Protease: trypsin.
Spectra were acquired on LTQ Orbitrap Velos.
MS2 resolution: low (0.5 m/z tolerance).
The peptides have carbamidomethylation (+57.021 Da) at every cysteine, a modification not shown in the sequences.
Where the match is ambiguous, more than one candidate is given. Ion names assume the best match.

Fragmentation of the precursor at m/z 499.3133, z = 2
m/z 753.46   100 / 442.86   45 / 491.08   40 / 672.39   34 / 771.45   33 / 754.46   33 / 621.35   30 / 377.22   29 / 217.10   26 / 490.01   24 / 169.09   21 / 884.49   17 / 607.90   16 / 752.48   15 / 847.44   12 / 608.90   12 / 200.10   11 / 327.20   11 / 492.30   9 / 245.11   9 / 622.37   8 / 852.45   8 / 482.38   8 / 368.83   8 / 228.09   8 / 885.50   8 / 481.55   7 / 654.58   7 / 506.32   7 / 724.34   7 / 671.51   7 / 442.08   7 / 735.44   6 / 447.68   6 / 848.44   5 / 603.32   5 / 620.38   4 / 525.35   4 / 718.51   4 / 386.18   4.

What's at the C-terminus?
K (lysine).

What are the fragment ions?
753.46  y6
442.86  y7++
754.46  y6 13C
621.35  y5
377.22  b3
217.10  a2
884.49  y7
847.44  b7
492.30  b4
245.11  b2
622.37  y5 13C
228.09  b2-NH3
885.50  y7 13C
506.32  y4
735.44  y6-H2O
848.44  b7 13C
603.32  y5-H2O
718.51  b6

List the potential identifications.
IMK(+4)DILEK(+4)
Confidence in the match: 99%
Alternative assignments: -

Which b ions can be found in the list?
b2, b3, b4, b6 and b7.

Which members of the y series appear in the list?
y4, y5, y6 and y7.

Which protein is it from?
Heat shock protein HSP 90-alpha (HSP90AA1, P07900), residues 574 to 581.

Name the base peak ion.
The ion y6 gives the peak at m/z 753.46; it corresponds to the last 6 residues (KDILEK), charge 1+.